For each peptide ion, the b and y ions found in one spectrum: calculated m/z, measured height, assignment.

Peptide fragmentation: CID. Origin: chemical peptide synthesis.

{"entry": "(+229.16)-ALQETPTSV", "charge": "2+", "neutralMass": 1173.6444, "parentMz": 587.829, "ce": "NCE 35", "mz": [205.12,403.22,414.29,504.27,542.35,633.31,671.39,761.37,772.44,970.54], "int": [5.0,67.5,1.2,7.5,3.8,1.2,10.0,1.2,100.0,15.0], "ann": ["y2","y4","b2","y5","b3","y6","b4","y7","b5","b7"]}

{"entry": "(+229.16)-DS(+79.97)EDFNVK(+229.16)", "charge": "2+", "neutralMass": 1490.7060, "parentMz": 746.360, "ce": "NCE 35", "mz": [345.20,376.28,426.24,475.34,490.77,512.20,574.27,589.39,641.24,736.46,756.27,851.48,903.33,980.53,1017.38,1116.44,1147.52], "int": [55.0,89.0,6.0,22.0,13.0,14.0,6.0,28.0,12.0,100.0,18.0,34.0,14.0,53.0,7.0,31.0,36.0], "ann": ["b1","y1","y5 2+","y2","y6 2+","b2","y7 2+","y3","b3","y4","b4","y5","b5","y6","b6","b7","y7"]}

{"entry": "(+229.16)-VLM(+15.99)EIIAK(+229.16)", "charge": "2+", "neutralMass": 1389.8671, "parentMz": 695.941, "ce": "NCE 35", "mz": [329.24,376.28,442.32,447.31,475.28,531.83,560.40,589.36,673.48,718.40,802.52,831.48,944.57,949.56,1015.61,1062.64], "int": [48.6,34.3,28.6,45.7,14.3,57.1,57.1,31.4,100.0,31.4,25.7,28.6,22.9,34.3,17.1,40.0], "ann": ["b1","y1","b2","y2","y6 2+","y7 2+","y3","b3","y4","b4","y5","b5","b6","y6","b7","y7"]}

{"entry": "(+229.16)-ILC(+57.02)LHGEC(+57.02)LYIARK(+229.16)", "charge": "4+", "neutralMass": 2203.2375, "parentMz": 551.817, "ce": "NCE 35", "mz": [343.25,376.28,433.76,440.28,446.92,456.34,462.27,492.60,496.83,526.79,530.30,532.38,576.84,583.64,603.41,606.81,610.33,616.37,621.34,641.36,663.35,669.87,716.50,729.45,738.40,744.88,794.95], "int": [6.0,6.0,15.0,1.0,1.0,4.0,6.0,29.0,3.0,7.0,78.0,1.0,12.0,2.0,1.0,4.0,5.0,30.0,34.0,13.0,3.0,100.0,1.0,27.0,22.0,3.0,3.0], "ann": ["b1","y1","b5 2+","y5 2+","y9 3+","b2","b6 2+","y10 3+","y6 2+","b7 2+","y11 3+","y2","y7 2+","y12 3+","y3","b8 2+","b13 3+","b3","y13 3+","y8 2+","b9 2+","y9 2+","y4","b4","y10 2+","b10 2+","y11 2+"]}

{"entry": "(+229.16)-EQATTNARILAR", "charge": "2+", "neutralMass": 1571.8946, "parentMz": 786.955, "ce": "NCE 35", "mz": [359.21,472.32,487.27,543.82,551.30,558.31,607.84,628.43,659.36,664.38,699.46,760.40,874.45,914.55,945.48,1015.60,1086.64,1101.58,1214.67,1327.75,1398.79], "int": [26.3,15.8,21.1,10.5,15.8,15.8,100.0,31.6,10.5,26.3,52.6,21.1,10.5,5.3,10.5,10.5,5.3,10.5,15.8,5.3,52.6], "ann": ["b1","y4","b2","y10 2+","b8 2+","b3","b9 2+","y5","b4","b10 2+","y6","b5","b6","y8","b7","y9","y10","b8","b9","b10","b11"]}

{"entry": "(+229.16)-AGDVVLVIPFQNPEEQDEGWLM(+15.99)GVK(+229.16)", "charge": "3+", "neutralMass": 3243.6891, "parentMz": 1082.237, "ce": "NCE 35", "mz": [376.28,473.26,489.79,532.37,572.32,671.39,679.40,704.36,768.88,784.48,792.49,881.93,883.55,938.95,978.56,996.63,1002.98,1035.59,1093.68,1125.04,1164.63,1181.58,1231.12,1240.75,1279.66,1287.66,1368.81,1386.73,1407.71,1482.85,1536.76,1762.85,1876.89], "int": [19.0,4.0,3.0,9.0,3.0,8.0,9.0,1.0,1.0,8.0,14.0,20.0,45.0,10.0,6.0,100.0,3.0,11.0,1.0,68.0,4.0,27.0,3.0,3.0,7.0,5.0,10.0,1.0,3.0,11.0,1.0,2.0,2.0], "ann": ["y1","b3","y6 2+","y3","b4","b5","y4","y10 2+","y11 2+","b6","y5","y13 2+","b7","y14 2+","y6","b8","y15 2+","y7","b9","y17 2+","y8","y18 2+","y19 2+","b10","y9","y20 2+","b11","y22 2+","y10","b12","y11","y13","y14"]}

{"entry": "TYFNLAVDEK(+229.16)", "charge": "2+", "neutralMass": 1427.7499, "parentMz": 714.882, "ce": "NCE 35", "mz": [265.12,376.28,412.19,452.27,505.32,509.29,526.23,582.83,620.35,639.31,664.36,719.41,790.45,809.42,903.53,924.45,1017.58,1053.49,1164.65], "int": [4.0,37.0,4.0,2.0,43.0,4.0,7.0,24.0,100.0,32.0,8.0,12.0,88.0,30.0,15.0,13.0,15.0,8.0,5.0], "ann": ["b2","y1","b3","y6 2+","y2","y7 2+","b4","y8 2+","y3","b5","y9 2+","y4","y5","b7","y6","b8","y7","b9","y8"]}

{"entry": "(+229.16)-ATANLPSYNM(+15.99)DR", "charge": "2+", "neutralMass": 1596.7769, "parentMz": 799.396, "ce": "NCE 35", "mz": [290.15,301.21,401.16,402.26,437.18,473.29,551.22,587.34,700.42,714.29,884.50,898.37,1011.46,1047.57,1125.50,1161.61,1196.54,1297.58,1308.65,1423.67], "int": [1.0,14.0,3.0,13.0,1.0,15.0,3.0,47.0,100.0,4.0,6.0,61.0,11.0,8.0,12.0,7.0,10.0,19.0,1.0,30.0], "ann": ["y2","b1","y6 2+","b2","y3","b3","y4","b4","b5","y5","b7","y7","y8","b8","y9","b9","y10","y11","b10","b11"]}

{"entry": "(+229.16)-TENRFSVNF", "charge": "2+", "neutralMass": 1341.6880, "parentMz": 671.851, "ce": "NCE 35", "mz": [280.13,331.22,365.71,439.24,442.22,460.26,482.76,506.75,532.29,574.30,589.31,613.30,730.40,769.40,877.47,883.44,964.50,1012.48,1063.57], "int": [3.0,2.0,4.0,3.0,2.0,8.0,3.0,9.0,8.0,5.0,100.0,1.0,2.0,1.0,2.0,11.0,1.0,2.0,3.0], "ann": ["y2","b1","b4 2+","b5 2+","y7 2+","b2","b6 2+","y8 2+","b7 2+","b3","b8 2+","y5","b4","y6","b5","y7","b6","y8","b7"]}

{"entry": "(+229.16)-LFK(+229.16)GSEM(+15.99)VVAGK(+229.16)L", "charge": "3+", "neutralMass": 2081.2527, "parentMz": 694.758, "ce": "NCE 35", "mz": [343.25,358.75,408.28,424.29,452.80,481.80,489.36,490.32,496.32,546.38,560.84,617.42,618.35,634.36,683.89,716.49,733.43,768.95,797.46,815.56,847.58,870.51,904.60,962.59,976.09,991.63,1091.63,1120.68,1178.67,1235.69], "int": [12.0,4.0,2.0,14.0,4.0,6.0,13.0,14.0,9.0,91.0,87.0,100.0,38.0,59.0,72.0,55.0,94.0,65.0,14.0,23.0,4.0,27.0,4.0,70.0,1.0,2.0,3.0,3.0,1.0,4.0], "ann": ["b1","y5 2+","y6 2+","b3 2+","b4 2+","y7 2+","y2","b2","b5 2+","y3","b6 2+","y4","y10 2+","b7 2+","b8 2+","y5","b9 2+","b10 2+","b11 2+","y6","b3","y12 2+","b4","y7","b12 2+","b5","y8","b6","y9","y10"]}

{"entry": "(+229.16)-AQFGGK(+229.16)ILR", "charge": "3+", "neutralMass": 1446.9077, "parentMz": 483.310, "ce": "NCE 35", "mz": [175.12,288.20,301.21,379.78,401.29,408.29,429.27,436.80,510.33,524.32,574.36,576.33,580.86,633.36,637.41,872.59,1019.66], "int": [16.7,3.3,7.8,2.2,3.3,3.3,16.7,8.9,14.4,74.5,16.7,7.8,97.8,3.3,100.0,1.1,1.1], "ann": ["y1","y2","b1","y4 2+","y3","y5 2+","b2","y6 2+","y7 2+","b6 2+","y8 2+","b3","b7 2+","b4","b8 2+","y6","y7"]}

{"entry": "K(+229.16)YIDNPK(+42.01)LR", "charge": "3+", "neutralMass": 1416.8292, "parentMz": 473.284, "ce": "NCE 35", "mz": [175.12,229.66,261.17,278.18,288.20,317.71,335.21,375.22,392.72,432.24,449.26,458.31,480.77,521.33,530.79,555.36,565.82,622.37,634.41,669.40,749.44,784.43,863.48,897.52,960.54], "int": [23.0,21.0,1.0,59.0,13.0,25.0,32.0,32.0,39.0,62.0,15.0,28.0,3.0,79.0,2.0,100.0,6.0,65.0,29.0,21.0,18.0,33.0,8.0,1.0,2.0], "ann": ["y1","y3 2+","b2 2+","y4 2+","y2","b3 2+","y5 2+","b4 2+","y6 2+","b5 2+","y7 2+","y3","b6 2+","b2","y8 2+","y4","b7 2+","b8 2+","b3","y5","b4","y6","b5","y7","b6"]}

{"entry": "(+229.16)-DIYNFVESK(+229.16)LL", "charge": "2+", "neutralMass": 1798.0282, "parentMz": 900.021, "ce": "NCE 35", "mz": [345.20,458.28,459.30,602.44,621.34,671.38,689.48,735.39,777.93,818.52,834.47,882.46,917.59,981.52,1064.66,1110.57,1178.70,1197.60,1341.76,1454.85], "int": [29.0,18.0,2.0,6.0,20.0,2.0,36.0,25.0,99.0,28.0,100.0,27.0,22.0,23.0,20.0,28.0,25.0,8.0,28.0,15.0], "ann": ["b1","b2","y6 2+","y3","b3","y9 2+","y4","b4","b9 2+","y5","b10 2+","b5","y6","b6","y7","b7","y8","b8","y9","y10"]}